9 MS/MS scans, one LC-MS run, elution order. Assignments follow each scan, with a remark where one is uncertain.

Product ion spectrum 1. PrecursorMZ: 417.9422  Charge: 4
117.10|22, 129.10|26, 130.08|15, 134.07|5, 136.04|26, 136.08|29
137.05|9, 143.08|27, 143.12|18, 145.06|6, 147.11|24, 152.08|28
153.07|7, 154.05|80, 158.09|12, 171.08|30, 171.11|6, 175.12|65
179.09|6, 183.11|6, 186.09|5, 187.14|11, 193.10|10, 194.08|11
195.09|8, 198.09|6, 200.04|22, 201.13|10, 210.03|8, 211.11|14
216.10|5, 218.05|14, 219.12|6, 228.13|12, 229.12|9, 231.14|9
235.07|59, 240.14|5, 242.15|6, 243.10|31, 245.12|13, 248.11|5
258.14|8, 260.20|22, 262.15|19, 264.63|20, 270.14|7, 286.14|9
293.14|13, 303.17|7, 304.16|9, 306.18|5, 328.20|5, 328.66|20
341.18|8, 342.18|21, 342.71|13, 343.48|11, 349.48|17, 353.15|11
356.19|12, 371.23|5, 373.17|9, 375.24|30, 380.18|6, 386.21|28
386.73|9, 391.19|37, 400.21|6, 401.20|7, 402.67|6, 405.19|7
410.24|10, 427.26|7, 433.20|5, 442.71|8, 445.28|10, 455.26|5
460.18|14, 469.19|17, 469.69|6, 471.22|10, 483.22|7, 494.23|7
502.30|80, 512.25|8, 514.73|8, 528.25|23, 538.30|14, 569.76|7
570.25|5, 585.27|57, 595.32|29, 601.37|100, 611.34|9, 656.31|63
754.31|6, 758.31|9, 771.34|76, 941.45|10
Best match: [Acetyl]-HNERQDDHGYISR [85%]
Marked peaks: y(1) at 175.12; y(2) at 262.15; y(3) at 375.24; y(4) at 538.30; y(5) at 595.32; b(7)++ at 469.19; y(1)-NH3 at 158.09; y(2)-NH3 at 245.12; b(6)-H2O++ at 402.67; b(7)-H2O++ at 460.18; a(1) at 152.08; Y immonium at 136.08

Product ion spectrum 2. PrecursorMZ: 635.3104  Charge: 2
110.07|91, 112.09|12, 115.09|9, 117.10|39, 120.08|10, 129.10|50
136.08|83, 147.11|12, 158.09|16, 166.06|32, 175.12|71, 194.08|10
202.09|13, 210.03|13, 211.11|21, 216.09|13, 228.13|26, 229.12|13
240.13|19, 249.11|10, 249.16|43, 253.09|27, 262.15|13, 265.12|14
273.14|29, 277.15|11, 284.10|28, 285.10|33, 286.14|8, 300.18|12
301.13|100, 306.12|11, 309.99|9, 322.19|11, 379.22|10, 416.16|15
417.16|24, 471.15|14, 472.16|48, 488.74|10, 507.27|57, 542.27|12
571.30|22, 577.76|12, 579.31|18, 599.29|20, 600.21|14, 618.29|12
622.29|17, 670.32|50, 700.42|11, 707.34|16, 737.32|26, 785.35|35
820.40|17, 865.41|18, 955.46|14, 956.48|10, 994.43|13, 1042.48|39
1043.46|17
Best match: VQSGLDAGHSE[Methyl]R [85%]
Marked peaks: y(1) at 175.12; y(4) at 542.27; y(5) at 599.29; y(6) at 670.32; y(7) at 785.35; y(9) at 955.46; y(10) at 1042.48; b(9) at 865.41; y(1)-NH3 at 158.09; b(2)-NH3 at 211.11; H immonium at 110.07; R-NH3 immonium at 112.09

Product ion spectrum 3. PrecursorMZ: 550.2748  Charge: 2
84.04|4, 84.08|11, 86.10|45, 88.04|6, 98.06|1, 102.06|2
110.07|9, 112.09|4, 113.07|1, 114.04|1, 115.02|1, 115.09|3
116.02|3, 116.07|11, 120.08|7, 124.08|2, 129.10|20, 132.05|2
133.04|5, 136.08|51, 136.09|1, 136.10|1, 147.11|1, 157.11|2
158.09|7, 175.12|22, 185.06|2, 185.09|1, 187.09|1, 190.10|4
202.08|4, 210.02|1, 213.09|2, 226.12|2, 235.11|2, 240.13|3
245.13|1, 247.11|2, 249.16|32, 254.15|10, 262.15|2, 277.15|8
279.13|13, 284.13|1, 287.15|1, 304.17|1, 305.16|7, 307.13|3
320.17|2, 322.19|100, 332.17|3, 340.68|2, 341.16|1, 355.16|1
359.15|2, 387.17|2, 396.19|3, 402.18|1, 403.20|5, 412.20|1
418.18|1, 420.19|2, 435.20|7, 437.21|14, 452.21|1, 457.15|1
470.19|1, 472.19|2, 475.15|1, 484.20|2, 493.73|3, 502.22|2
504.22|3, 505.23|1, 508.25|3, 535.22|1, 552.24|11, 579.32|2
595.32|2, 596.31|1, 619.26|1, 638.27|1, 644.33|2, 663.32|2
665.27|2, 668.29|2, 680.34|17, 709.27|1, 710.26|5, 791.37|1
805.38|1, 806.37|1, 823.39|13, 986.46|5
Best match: IYE[Methyl]KDDFR [90%]
Marked peaks: y(1) at 175.12; y(2) at 322.19; y(3) at 437.21; y(4) at 552.24; y(5) at 680.34; y(6) at 823.39; y(6)++ at 412.20; y(7) at 986.46; y(7)++ at 493.73; b(2) at 277.15; y(1)-H2O at 157.11; y(1)-NH3 at 158.09; y(2)-NH3 at 305.16; y(6)-H2O at 805.38; y(6)-NH3 at 806.37; y(6)-H2O++ at 403.20; a(2) at 249.16; int(YE[Methyl]-CO) at 279.13; int(YE[Methyl]) at 307.13; int(E[Methyl]KDD) at 502.22; K-NH3 immonium at 84.08; L/I immonium at 86.10; D immonium at 88.04; R-NH3 immonium at 112.09; F immonium at 120.08; Y immonium at 136.08

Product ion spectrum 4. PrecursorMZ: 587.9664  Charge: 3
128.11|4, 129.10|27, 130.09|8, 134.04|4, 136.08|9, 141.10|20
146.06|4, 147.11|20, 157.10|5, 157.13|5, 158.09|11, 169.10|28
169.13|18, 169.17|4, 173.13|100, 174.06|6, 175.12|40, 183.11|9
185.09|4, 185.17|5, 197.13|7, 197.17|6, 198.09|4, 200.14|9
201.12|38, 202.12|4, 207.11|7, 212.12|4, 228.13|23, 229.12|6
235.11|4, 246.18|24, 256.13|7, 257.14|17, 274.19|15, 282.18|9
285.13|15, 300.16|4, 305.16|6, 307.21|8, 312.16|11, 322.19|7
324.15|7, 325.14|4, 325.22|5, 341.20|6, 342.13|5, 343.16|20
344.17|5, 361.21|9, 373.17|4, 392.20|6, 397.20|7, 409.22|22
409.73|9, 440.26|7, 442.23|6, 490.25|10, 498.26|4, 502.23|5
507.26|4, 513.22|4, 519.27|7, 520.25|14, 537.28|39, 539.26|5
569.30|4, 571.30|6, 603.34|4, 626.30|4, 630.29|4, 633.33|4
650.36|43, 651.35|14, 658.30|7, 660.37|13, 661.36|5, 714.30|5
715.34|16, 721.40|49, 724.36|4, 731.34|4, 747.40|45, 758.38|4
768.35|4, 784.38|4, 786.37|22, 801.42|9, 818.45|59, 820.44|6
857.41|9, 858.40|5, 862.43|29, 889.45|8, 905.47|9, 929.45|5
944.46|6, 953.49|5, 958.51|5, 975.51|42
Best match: KPVDW[Dioxidation]GAASPAIQSFR [85%]
Marked peaks: y(1) at 175.12; y(2) at 322.19; y(3) at 409.22; y(4) at 537.28; y(5) at 650.36; y(6) at 721.40; y(6)++ at 361.21; y(7) at 818.45; y(7)++ at 409.73; y(8) at 905.47; b(3) at 325.22; b(4) at 440.26; b(6) at 715.34; b(7) at 786.37; b(8) at 857.41; b(9) at 944.46; y(1)-NH3 at 158.09; y(2)-NH3 at 305.16; y(4)-H2O at 519.27; y(4)-NH3 at 520.25; y(5)-NH3 at 633.33; y(7)-NH3 at 801.42; y(9)-H2O at 958.51; b(3)-H2O at 307.21; b(4)-NH3++ at 212.12; b(7)-H2O at 768.35; a(7) at 758.38; int(ASP) at 256.13; int(PAI) at 282.18; int(PVD) at 312.16

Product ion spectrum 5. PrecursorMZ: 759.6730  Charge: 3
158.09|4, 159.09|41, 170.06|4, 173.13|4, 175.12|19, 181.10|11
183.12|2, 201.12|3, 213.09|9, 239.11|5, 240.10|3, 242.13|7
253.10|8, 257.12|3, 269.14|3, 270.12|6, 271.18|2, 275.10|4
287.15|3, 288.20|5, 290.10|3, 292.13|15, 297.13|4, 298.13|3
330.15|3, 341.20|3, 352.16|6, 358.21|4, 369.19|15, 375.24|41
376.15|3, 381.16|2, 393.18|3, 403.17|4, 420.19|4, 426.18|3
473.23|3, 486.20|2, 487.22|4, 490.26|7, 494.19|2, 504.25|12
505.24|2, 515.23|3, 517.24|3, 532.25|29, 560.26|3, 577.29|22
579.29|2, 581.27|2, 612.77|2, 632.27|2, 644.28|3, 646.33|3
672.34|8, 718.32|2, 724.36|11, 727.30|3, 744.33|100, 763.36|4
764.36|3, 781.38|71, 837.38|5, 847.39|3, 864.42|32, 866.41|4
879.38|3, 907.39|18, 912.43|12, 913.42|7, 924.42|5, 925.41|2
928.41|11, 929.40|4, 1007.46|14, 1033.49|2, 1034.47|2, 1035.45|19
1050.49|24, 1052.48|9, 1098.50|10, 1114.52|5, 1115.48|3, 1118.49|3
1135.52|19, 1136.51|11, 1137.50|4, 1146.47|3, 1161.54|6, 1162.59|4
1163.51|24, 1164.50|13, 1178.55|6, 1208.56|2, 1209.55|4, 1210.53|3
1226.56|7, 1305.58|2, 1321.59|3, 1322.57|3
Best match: [Delta:H(2)C(2)]-RGEYPDYQQWM[Oxidation]GFSDSIR [90%]
Marked peaks: y(1) at 175.12; y(2) at 288.20; y(3) at 375.24; y(4) at 490.26; y(5) at 577.29; y(6) at 724.36; y(7) at 781.38; y(8) at 928.41; b(1) at 183.12; b(3) at 369.19; b(4) at 532.25; b(6) at 744.33; b(7) at 907.39; b(8) at 1035.45; b(9) at 1163.51; y(1)-NH3 at 158.09; y(2)-NH3 at 271.18; y(3)-NH3 at 358.21; y(4)-NH3 at 473.23; y(5)-NH3 at 560.26; y(7)-H2O at 763.36; y(7)-NH3 at 764.36; y(8)-CH4SO at 864.42; y(9)-CH4SO at 1050.49; y(10)-CH4SO at 1178.55; y(10)-H2O++ at 612.77; b(3)-NH3 at 352.16; b(4)-NH3 at 515.23; b(6)-NH3 at 727.30; b(9)-NH3 at 1146.47; a(3) at 341.20; a(4) at 504.25; a(8) at 1007.46; int(SI-CO) at 173.13; int(SI) at 201.12; int(PD) at 213.09; int(QQ) at 257.12; int(SDS) at 290.10; int(YQ) at 292.13; int(YPD) at 376.15; int(YQQ) at 420.19; int(PDYQQ) at 632.27; W immonium at 159.09

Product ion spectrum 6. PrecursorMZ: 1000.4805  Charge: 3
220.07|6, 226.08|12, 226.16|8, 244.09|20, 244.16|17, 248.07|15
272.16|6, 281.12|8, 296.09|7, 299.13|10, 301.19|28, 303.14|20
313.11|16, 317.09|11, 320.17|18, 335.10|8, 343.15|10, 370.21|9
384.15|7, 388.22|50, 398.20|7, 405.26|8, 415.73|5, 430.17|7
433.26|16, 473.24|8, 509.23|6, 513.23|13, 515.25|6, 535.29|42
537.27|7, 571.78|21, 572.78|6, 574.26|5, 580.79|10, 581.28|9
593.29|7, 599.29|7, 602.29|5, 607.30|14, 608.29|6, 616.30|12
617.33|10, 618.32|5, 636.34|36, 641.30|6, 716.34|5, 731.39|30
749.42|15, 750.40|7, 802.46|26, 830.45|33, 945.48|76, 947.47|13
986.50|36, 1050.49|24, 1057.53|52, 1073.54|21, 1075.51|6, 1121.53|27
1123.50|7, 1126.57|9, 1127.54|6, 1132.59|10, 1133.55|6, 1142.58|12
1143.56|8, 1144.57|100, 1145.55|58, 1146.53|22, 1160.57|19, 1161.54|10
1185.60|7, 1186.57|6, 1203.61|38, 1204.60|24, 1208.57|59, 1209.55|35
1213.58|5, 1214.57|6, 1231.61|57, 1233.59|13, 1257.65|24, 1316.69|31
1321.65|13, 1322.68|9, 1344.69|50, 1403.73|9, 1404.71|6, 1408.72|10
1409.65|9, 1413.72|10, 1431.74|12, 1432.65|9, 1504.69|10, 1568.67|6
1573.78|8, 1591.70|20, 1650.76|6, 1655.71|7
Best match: YRLPSNVDQSALSC[Carbamidomethyl]SLSAD[Dehydrated]GM[Oxidation]LTFSGPK [85%]
Marked peaks: y(2) at 244.16; y(3) at 301.19; y(4) at 388.22; y(5) at 535.29; y(6) at 636.34; y(7) at 749.42; y(10) at 1050.49; y(11) at 1121.53; y(12) at 1208.57; y(13) at 1321.65; b(2) at 320.17; b(3) at 433.26; b(6) at 731.39; b(7) at 830.45; b(7)++ at 415.73; b(8) at 945.48; b(8)++ at 473.24; b(9) at 1073.54; b(9)++ at 537.27; b(10) at 1160.57; b(10)++ at 580.79; b(11) at 1231.61; b(11)++ at 616.30; b(12) at 1344.69; b(13) at 1431.74; y(4)-H2O at 370.21; y(6)-H2O at 618.32; y(10)-CH4SO at 986.50; y(11)-CH4SO at 1057.53; y(12)-CH4SO at 1144.57; y(13)-CH4SO at 1257.65; b(2)-NH3 at 303.14; b(10)-NH3 at 1143.56; b(10)-H2O++ at 571.78; b(11)-H2O at 1213.58; b(11)-NH3 at 1214.57; b(11)-H2O++ at 607.30; b(13)-H2O at 1413.72; a(3) at 405.26; a(7) at 802.46; a(11) at 1203.61; a(12) at 1316.69; a(13) at 1403.73; int(SC[Carbamidomethyl]-CO) at 220.07; int(AD[Dehydrated]G) at 226.08; int(DQ) at 244.09; int(SC[Carbamidomethyl]) at 248.07; int(SAL) at 272.16; int(PSN-H2O) at 281.12; int(PSN) at 299.13; int(SAD[Dehydrated]G) at 313.11; int(SC[Carbamidomethyl]S-H2O) at 317.09; int(SC[Carbamidomethyl]S) at 335.10; int(PSNV) at 398.20; int(PSNVD) at 513.23

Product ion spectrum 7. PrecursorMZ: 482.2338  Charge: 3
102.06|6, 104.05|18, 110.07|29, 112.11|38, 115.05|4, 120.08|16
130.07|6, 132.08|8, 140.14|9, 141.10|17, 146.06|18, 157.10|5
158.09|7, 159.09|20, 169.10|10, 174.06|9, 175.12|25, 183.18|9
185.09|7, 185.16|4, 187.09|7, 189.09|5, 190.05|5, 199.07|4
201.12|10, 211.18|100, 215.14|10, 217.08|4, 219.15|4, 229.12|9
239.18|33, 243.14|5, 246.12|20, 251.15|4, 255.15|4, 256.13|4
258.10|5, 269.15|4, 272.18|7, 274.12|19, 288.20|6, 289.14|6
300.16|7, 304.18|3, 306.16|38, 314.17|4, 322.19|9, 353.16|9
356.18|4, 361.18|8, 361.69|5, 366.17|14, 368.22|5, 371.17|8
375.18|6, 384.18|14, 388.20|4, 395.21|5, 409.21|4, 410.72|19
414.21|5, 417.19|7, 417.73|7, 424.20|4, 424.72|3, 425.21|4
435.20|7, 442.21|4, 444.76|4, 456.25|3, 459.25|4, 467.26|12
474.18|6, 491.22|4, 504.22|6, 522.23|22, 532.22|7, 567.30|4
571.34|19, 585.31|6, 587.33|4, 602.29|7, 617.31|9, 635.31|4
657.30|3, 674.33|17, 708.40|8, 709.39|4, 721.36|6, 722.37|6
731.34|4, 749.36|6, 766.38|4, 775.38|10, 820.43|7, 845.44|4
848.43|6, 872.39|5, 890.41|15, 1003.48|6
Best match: unidentified

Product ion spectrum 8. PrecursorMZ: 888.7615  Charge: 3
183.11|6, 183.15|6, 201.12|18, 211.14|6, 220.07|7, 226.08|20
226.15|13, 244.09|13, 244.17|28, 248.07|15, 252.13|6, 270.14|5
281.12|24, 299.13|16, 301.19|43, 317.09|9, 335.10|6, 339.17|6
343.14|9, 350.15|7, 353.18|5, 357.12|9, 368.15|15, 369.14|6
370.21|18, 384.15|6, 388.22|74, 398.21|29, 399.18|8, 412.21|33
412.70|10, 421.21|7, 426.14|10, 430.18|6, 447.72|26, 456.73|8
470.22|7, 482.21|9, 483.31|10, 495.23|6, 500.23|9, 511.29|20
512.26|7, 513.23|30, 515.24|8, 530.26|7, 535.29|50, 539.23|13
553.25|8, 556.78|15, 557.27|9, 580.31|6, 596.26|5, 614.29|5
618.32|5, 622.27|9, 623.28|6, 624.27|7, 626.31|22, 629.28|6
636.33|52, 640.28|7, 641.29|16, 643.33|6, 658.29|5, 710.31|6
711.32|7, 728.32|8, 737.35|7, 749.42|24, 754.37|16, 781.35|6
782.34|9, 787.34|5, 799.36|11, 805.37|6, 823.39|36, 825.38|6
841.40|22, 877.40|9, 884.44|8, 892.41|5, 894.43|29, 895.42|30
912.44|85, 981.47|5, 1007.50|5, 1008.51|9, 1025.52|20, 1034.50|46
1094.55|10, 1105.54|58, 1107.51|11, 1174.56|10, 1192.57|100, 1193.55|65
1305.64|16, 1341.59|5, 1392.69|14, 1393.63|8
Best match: LPSNVDQSALSC[Carbamidomethyl]SLSAD[Dehydrated]GMLTFSGPK [85%]
Marked peaks: y(2) at 244.17; y(3) at 301.19; y(4) at 388.22; y(5) at 535.29; y(6) at 636.33; y(7) at 749.42; y(10) at 1034.50; y(11) at 1105.54; y(12) at 1192.57; y(13) at 1305.64; y(14) at 1392.69; b(2) at 211.14; b(5) at 511.29; b(6) at 626.31; b(7) at 754.37; b(8) at 841.40; b(9) at 912.44; b(10) at 1025.52; y(2)-H2O at 226.15; y(4)-H2O at 370.21; y(6)-H2O at 618.32; y(12)-H2O at 1174.56; b(7)-NH3 at 737.35; b(8)-H2O at 823.39; b(9)-H2O at 894.43; b(9)-NH3 at 895.42; b(10)-NH3 at 1008.51; b(11)-H2O at 1094.55; b(13)-H2O at 1341.59; a(2) at 183.15; int(LS-H2O) at 183.11; int(LS) at 201.12; int(SC[Carbamidomethyl]-CO) at 220.07; int(AD[Dehydrated]G) at 226.08; int(DQ) at 244.09; int(SC[Carbamidomethyl]) at 248.07; int(PSN-H2O) at 281.12; int(PSN) at 299.13; int(SC[Carbamidomethyl]S-H2O) at 317.09; int(SC[Carbamidomethyl]S) at 335.10; int(PSNV) at 398.21; int(PSNVD) at 513.23; int(PSNVDQ) at 641.29

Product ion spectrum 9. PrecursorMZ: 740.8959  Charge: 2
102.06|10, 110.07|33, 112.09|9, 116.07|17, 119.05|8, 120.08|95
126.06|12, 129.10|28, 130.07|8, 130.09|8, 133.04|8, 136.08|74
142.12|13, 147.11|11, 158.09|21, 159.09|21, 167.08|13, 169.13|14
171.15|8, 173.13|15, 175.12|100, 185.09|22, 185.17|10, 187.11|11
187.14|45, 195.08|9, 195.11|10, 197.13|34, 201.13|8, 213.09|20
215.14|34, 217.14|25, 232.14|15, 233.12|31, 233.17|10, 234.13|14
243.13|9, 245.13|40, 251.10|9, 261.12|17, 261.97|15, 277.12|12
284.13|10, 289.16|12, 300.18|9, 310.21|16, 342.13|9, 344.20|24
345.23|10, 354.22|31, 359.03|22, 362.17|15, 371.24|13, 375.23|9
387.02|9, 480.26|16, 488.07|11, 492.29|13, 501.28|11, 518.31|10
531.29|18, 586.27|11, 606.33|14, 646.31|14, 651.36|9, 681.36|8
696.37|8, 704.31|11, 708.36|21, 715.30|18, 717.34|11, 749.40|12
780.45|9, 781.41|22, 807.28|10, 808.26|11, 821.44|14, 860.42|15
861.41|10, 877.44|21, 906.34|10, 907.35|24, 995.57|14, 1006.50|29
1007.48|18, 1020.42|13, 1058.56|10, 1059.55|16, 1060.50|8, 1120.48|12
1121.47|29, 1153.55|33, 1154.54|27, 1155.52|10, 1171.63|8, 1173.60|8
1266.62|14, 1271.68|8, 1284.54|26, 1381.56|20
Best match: LTIFEQE[Methyl]NFLGR [90%]
Marked peaks: y(1) at 175.12; y(2) at 232.14; y(3) at 345.23; y(4) at 492.29; y(5) at 606.33; y(6) at 749.40; y(7) at 877.44; y(8) at 1006.50; y(9) at 1153.55; b(2) at 215.14; y(1)-NH3 at 158.09; y(7)-NH3 at 860.42; b(2)-H2O at 197.13; b(3)-H2O at 310.21; a(2) at 187.14; E immonium at 102.06; R-NH3 immonium at 112.09; F immonium at 120.08

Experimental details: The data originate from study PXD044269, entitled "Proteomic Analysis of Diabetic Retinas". Sample organism: Mus musculus. The study asks how diabetes changes the retinal proteome and O-glycoproteome in mice. Retinas from streptozotocin-induced diabetic and vehicle-treated control mice were taken 12 weeks after injection and analysed by global GeLC-MS/MS proteomics, with a separate O-glycan enriched workflow. Sample conditions: strain: C57BL/6J; material: retina; extract: global proteome (no glycan enrichment). Peptides were produced with trypsin as the protease. Fragmentation by HCD; spectra measured on LTQ Orbitrap Velos.